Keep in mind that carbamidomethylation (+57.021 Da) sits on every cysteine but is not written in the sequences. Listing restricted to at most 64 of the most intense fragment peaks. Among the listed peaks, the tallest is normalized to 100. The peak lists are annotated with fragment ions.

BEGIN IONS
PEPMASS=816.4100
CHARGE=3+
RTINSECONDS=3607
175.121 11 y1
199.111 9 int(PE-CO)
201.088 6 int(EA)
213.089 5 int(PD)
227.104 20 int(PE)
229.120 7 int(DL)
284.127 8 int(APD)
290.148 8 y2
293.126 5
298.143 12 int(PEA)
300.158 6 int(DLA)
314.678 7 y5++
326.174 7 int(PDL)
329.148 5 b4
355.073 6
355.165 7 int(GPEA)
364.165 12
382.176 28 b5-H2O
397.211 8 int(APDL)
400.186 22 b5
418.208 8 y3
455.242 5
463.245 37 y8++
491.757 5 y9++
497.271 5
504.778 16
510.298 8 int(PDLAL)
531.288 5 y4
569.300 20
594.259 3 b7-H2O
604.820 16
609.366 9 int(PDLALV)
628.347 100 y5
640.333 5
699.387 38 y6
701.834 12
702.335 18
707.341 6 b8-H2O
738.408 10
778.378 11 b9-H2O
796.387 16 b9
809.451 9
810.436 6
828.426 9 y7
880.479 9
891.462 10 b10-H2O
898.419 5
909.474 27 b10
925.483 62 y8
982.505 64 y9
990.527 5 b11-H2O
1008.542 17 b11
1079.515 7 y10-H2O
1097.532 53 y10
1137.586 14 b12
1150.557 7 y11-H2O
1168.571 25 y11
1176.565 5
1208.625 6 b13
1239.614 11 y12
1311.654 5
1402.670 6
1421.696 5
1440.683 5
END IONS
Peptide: SGPSAPDLALVEAAADGPEAPLQDR
Assignment confidence: 0.99
Calculated monoisotopic mass: 2446.1976 Da; Precursor mass error: +4.3 ppm; Explained intensity: 80%; From protein: Archaemetzincin-1 (AMZ1, Q400G9); Location: 217-241; Organism: Homo sapiens; Residues whose order the peaks leave open: S1-S4, P6-A9

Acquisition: The material is from Homo sapiens. The digesting enzyme was trypsin. Ion dissociation was performed by HCD.